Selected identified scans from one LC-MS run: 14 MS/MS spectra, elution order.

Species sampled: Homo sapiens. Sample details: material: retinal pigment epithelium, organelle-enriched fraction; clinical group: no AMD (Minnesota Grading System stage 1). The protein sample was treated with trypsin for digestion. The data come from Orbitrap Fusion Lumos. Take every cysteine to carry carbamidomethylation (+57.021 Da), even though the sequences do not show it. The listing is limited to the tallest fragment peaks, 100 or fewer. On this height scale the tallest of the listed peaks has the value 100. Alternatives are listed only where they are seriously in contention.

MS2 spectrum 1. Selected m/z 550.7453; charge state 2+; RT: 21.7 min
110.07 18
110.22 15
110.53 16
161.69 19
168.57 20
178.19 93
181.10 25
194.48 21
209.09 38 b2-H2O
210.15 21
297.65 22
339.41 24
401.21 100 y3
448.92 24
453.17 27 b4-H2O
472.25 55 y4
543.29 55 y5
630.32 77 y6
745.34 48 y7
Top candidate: EPEDSAAPER
Conf.: high
Matched intensity: 56%; Bond coverage: 5 of 9; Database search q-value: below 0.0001; From protein: Chloride intracellular channel protein 6 (CLIC6, Q96NY7); Taxon: Homo sapiens; Stretches of unproven order: E1-E3, P8-R10

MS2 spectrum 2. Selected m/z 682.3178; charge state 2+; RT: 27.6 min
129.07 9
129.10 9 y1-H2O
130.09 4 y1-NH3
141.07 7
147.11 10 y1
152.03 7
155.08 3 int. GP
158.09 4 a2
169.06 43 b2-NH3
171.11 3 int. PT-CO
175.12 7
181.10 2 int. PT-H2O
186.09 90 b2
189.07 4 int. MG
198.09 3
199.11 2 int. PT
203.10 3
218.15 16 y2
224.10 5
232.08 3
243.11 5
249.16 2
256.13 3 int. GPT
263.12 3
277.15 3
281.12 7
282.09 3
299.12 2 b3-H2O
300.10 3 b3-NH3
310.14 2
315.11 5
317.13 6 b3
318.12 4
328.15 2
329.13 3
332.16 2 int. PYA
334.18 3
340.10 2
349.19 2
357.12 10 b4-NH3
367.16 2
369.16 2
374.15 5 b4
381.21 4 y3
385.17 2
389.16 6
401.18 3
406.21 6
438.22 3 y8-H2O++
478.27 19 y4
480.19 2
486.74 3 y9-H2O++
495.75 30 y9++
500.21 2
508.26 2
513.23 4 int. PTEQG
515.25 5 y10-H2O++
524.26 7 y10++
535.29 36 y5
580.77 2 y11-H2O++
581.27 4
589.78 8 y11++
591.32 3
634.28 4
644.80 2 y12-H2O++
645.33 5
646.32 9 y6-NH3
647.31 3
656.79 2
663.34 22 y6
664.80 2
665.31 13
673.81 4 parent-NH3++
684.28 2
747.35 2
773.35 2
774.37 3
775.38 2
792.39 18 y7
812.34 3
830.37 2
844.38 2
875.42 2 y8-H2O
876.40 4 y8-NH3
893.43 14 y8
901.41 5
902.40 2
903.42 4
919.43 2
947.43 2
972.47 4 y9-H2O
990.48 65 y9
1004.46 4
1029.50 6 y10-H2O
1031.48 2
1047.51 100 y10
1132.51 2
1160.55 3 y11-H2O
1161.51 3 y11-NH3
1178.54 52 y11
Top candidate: GQMGPTEQGPYAK
Conf.: high
Matched intensity: 77%; Bond coverage: 11 of 12; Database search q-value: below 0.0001; From protein: Chloride channel CLIC-like protein 1 (CLCC1, Q96S66); Taxon: Homo sapiens; Stretches of unproven order: G1-Q2

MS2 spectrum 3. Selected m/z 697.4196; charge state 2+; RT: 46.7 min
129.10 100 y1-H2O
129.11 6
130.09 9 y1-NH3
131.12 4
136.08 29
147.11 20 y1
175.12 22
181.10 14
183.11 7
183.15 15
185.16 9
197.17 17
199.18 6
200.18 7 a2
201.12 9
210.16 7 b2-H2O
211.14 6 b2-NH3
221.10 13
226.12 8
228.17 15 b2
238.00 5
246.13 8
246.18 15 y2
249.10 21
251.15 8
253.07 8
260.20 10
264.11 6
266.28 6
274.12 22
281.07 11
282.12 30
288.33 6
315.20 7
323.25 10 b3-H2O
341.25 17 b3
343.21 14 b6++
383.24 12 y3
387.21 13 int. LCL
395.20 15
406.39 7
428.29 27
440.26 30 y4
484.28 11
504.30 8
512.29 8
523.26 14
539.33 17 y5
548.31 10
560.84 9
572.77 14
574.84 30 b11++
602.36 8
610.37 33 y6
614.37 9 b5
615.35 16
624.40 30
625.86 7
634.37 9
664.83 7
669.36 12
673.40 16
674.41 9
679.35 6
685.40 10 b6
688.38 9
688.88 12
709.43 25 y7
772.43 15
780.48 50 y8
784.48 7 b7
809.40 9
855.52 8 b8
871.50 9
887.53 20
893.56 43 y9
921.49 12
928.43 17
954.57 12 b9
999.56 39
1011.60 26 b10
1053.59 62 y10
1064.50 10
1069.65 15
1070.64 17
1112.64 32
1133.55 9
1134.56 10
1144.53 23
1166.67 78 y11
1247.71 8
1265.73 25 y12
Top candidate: KVLCLAVAVGHVK
Conf.: high
Matched intensity: 47%; Bond coverage: 12 of 12; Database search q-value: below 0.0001; From protein: Large ribosomal subunit protein uL1 (RPL10A, P62906); Taxon: Homo sapiens; Stretches of unproven order: none

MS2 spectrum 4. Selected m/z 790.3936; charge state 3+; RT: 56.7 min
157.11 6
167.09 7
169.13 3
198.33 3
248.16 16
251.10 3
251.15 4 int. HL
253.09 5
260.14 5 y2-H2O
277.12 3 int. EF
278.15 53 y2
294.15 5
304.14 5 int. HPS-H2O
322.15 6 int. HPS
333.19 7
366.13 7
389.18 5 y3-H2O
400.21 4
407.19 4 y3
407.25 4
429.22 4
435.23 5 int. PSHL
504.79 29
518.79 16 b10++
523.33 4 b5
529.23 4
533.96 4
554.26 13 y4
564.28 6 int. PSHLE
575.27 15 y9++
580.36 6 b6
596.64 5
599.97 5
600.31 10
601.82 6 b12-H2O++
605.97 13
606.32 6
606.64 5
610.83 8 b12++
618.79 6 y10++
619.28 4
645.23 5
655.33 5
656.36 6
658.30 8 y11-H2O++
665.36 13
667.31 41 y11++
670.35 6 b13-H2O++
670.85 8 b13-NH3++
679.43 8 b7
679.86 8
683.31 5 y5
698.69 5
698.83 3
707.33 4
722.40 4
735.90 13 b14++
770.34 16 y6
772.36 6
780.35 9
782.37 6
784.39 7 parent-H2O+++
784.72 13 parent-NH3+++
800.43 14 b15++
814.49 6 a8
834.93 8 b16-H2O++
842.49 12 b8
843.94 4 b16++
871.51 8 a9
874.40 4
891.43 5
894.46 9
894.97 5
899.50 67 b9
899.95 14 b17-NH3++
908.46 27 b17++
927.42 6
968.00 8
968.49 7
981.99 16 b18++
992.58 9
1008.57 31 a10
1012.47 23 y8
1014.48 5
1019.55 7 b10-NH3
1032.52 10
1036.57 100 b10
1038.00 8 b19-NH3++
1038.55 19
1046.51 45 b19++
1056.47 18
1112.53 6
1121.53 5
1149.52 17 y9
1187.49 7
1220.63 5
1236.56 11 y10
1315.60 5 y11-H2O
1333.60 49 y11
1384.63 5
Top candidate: RPVGIGVYGHPSHLESEFEMK
Conf.: high
Matched intensity: 68%; Bond coverage: 15 of 20; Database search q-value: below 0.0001; From protein: UPF0669 protein C6orf120 (C6orf120, Q7Z4R8); Taxon: Homo sapiens; Stretches of unproven order: R1-I5, M20-K21

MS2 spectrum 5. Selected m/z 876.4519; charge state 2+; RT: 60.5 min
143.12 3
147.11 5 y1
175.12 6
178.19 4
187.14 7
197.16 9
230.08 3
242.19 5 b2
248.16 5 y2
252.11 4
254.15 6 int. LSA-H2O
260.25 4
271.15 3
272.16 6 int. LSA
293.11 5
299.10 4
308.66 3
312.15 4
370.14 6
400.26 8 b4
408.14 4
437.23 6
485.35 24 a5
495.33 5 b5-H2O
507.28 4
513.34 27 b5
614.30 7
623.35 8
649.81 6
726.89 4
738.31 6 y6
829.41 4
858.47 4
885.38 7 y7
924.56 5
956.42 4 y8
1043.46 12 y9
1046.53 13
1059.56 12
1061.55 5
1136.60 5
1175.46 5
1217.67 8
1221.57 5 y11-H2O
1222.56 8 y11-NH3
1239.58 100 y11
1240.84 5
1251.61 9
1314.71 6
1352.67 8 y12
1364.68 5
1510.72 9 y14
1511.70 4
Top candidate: KLSAIPVSAFCNSETK
Conf.: high
Matched intensity: 56%; Bond coverage: 9 of 15; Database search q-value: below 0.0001; From protein: Kynurenine--oxoglutarate transaminase 3 (KYAT3, Q6YP21); Taxon: Homo sapiens; Stretches of unproven order: K1-L2, S3-A4, P6-V7, C11-E14

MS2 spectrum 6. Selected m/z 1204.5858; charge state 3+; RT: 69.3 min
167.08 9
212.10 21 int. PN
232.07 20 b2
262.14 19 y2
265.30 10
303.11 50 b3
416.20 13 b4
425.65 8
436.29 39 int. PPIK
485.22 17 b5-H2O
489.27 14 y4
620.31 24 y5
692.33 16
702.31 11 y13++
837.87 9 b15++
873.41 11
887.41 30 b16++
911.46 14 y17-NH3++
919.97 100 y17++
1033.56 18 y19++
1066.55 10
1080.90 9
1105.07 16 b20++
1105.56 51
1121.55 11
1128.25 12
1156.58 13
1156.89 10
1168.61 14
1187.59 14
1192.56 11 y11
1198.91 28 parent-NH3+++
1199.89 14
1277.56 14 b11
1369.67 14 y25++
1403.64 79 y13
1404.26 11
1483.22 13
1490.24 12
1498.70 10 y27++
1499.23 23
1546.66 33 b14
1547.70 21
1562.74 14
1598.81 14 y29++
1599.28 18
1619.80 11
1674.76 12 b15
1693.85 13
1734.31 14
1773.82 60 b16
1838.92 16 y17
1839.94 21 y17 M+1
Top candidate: ACALSIEESCRPGDKVPPIKPNAGEESVMNLDK
Conf.: fairly high
Matched intensity: 67%; Bond coverage: 14 of 32; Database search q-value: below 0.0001; From protein: Succinate dehydrogenase [ubiquinone] flavoprotein subunit, mitochondrial (SDHA, P31040); Taxon: Homo sapiens; Stretches of unproven order: A1-C2, S5-I6, S9-R11, P12-D14, P17-K20, P21-N22, A23-V28, N30-L31, D32-K33

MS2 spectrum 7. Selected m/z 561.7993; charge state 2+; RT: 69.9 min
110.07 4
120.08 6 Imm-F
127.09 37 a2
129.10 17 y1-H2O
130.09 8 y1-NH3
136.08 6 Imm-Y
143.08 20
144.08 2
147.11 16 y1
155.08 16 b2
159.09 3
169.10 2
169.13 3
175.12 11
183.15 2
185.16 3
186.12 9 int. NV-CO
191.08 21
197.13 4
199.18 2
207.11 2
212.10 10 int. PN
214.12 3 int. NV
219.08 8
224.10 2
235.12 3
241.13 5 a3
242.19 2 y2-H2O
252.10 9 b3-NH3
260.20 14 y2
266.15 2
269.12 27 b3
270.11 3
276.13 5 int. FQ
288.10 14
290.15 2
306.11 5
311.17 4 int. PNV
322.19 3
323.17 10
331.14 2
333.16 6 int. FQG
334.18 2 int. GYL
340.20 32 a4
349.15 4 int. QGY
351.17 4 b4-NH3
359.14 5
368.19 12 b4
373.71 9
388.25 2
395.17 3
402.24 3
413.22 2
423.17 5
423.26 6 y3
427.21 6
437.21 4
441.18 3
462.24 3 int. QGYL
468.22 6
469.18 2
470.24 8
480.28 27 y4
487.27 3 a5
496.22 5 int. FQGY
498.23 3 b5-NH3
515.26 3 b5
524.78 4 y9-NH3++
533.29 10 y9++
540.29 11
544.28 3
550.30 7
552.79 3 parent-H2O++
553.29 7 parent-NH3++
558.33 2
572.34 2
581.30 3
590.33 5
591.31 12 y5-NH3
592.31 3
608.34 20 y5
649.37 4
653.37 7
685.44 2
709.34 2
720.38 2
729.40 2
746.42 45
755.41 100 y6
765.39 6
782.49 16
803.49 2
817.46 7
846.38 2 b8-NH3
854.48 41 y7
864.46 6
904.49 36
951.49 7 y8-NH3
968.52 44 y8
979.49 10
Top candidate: GPNVFQGYLK
Conf.: high
Matched intensity: 60%; Bond coverage: 9 of 9; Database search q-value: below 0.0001; From protein: Long-chain-fatty-acid--CoA ligase 1 (ACSL1, P33121); Taxon: Homo sapiens; Stretches of unproven order: none

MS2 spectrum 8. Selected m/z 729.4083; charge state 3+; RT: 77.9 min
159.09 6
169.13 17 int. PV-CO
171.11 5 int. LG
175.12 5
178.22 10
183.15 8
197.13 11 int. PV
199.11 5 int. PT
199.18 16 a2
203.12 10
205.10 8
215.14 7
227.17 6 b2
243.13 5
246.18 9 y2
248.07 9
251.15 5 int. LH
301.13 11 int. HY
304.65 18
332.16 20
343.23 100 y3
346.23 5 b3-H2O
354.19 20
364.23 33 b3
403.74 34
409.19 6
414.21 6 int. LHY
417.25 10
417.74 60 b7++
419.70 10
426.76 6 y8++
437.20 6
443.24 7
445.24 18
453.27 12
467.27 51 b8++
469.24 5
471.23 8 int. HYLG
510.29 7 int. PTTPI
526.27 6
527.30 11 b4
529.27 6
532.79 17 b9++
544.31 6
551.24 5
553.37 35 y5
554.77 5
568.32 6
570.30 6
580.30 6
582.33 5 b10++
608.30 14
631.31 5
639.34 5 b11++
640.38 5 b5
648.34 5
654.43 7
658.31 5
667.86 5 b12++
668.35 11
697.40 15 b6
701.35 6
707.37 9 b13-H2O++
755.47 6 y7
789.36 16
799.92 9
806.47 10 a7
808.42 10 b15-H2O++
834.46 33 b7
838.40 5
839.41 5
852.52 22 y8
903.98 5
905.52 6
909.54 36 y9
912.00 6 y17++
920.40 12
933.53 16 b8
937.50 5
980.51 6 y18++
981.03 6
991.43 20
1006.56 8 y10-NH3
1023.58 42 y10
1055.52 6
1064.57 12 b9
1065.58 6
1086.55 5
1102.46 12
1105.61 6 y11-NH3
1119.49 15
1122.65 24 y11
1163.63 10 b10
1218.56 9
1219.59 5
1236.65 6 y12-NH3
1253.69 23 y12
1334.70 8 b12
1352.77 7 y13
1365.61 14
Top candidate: LLHYLGHVMVNGPTTPIPVK
Conf.: high
Matched intensity: 61%; Bond coverage: 15 of 19; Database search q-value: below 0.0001; From protein: Pyruvate carboxylase, mitochondrial (PC, P11498); Taxon: Homo sapiens; Stretches of unproven order: P16-I17, V19-K20

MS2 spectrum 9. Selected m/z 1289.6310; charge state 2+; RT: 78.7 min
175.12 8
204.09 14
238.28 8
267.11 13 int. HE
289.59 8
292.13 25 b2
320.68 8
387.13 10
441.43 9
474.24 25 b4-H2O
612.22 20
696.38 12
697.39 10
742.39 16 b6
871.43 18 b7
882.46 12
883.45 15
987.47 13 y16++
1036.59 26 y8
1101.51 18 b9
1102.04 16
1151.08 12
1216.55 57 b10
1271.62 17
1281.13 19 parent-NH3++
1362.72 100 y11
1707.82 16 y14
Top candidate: YQLSIHETEDPNDNRYLLVMK
Conf.: fairly high
Matched intensity: 66%; Bond coverage: 7 of 20; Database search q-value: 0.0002; From protein: Sodium/potassium-transporting ATPase subunit alpha-3 (ATP1A3, P13637); Taxon: Homo sapiens; Stretches of unproven order: Y1-Q2, L3-I5, T8-E9, P11-D13, N14-K21

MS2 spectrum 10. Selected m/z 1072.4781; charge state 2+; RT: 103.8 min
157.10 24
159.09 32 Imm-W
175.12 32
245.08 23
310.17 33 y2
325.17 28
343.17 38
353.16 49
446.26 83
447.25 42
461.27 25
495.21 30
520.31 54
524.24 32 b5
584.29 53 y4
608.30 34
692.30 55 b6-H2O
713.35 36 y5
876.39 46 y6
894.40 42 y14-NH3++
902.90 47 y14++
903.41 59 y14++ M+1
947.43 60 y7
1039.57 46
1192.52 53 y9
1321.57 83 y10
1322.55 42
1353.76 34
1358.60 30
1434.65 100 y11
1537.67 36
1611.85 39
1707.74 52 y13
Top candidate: (pyro)-QEVPSWLENMAYEHHYK
Conf.: high
Matched intensity: 53%; Bond coverage: 11 of 16; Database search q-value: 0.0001; Stretches of unproven order: Q1-V3, N9-M10, Y16-K17

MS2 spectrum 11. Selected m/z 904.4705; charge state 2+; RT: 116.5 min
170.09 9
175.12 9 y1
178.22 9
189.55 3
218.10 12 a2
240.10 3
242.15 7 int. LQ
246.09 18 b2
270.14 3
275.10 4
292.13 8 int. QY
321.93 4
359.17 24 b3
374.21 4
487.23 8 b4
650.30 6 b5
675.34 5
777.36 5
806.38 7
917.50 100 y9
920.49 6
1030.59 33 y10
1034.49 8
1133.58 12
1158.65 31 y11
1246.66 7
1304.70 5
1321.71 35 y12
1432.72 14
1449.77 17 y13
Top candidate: NMLQYQLPSSLSSLAR
Conf.: fairly high
Matched intensity: 74%; Bond coverage: 7 of 15; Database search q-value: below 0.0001; From protein: Phospholipid-transporting ATPase ABCA1 (ABCA1, O95477); Taxon: Homo sapiens; Stretches of unproven order: N1-M2, P8-A15

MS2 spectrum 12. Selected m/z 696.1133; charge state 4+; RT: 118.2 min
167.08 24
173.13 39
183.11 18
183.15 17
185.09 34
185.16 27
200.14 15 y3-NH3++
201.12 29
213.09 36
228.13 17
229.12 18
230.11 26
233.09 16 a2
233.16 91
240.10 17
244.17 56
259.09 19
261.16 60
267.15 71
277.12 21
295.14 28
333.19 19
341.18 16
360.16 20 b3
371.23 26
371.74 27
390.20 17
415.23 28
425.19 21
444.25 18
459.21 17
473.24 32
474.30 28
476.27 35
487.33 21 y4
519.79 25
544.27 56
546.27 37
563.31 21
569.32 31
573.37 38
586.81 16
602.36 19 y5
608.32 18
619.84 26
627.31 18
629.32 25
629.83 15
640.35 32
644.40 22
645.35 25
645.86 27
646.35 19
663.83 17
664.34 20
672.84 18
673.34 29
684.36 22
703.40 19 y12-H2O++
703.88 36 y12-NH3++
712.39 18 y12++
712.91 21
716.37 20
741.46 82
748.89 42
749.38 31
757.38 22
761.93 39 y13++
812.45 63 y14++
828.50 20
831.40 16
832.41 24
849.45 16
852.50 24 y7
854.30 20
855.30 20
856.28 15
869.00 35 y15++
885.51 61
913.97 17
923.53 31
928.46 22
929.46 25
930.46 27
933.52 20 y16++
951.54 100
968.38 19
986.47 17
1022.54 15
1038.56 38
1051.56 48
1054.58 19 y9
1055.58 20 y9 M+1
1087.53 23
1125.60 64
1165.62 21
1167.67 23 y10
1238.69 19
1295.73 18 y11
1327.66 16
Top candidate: EMVTQAQQEITVQQLMAHLDAIRK
Conf.: high
Matched intensity: 15%; Bond coverage: 12 of 23; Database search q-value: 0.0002; From protein: Coiled-coil domain-containing protein 90B, mitochondrial (CCDC90B, Q9GZT6); Taxon: Homo sapiens; Stretches of unproven order: E1-V3, T4-Q8, M16-A17, H18-L19, A21-K24
Another precursor seems to contribute: LFETVEELSSPLTAHVTGR, charge 3, m/z 696.03; its peaks: 261.16 b2, 333.19 y3, 390.20 b3, 569.32 y5, 640.35 y6, 951.54 y9, 1038.56 y10, 1125.60 y11, 1238.69 y12

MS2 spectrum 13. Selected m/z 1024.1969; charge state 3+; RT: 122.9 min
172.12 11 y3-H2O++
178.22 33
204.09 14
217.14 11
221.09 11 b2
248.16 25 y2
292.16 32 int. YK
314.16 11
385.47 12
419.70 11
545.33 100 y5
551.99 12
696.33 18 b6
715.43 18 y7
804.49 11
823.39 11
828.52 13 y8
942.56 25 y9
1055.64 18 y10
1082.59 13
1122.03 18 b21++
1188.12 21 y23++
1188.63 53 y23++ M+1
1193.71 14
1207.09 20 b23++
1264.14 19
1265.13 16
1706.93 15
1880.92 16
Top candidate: YGYKPSPPNGCGSPLFGVHLNIGIPSLTK
Conf.: fairly high
Matched intensity: 64%; Bond coverage: 9 of 28; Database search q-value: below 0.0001; From protein: Group XIIA secretory phospholipase A2 (PLA2G12A, Q9BZM1); Taxon: Homo sapiens; Stretches of unproven order: Y1-G2, Y3-S6, P7-H19, P25-L27, T28-K29

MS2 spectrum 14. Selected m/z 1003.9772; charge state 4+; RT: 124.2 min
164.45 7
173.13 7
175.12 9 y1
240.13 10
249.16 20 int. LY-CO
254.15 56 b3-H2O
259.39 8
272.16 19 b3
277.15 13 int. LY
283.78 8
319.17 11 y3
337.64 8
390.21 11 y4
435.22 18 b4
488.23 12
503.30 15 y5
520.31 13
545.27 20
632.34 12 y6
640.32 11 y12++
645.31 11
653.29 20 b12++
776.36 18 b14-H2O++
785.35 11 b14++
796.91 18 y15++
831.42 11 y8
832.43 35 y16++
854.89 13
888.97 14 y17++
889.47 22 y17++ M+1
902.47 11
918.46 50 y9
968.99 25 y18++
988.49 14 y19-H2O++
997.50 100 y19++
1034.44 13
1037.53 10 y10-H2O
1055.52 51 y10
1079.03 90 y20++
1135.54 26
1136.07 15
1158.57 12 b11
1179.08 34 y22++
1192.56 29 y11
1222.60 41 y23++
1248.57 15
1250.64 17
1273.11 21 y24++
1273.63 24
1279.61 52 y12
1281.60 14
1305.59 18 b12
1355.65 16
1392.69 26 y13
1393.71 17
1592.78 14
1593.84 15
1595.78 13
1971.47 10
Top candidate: ASLYLSTHNGNM(ox)YTSSLYGCLASLLSHHSAQELAGSR
Conf.: high
Matched intensity: 73%; Bond coverage: 24 of 36; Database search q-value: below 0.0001; From protein: Hydroxymethylglutaryl-CoA synthase, mitochondrial (HMGCS2, P54868); Taxon: Homo sapiens; Stretches of unproven order: A1-L3, L5-N11, S16-L17, S23-L24, A30-Q31, G35-S36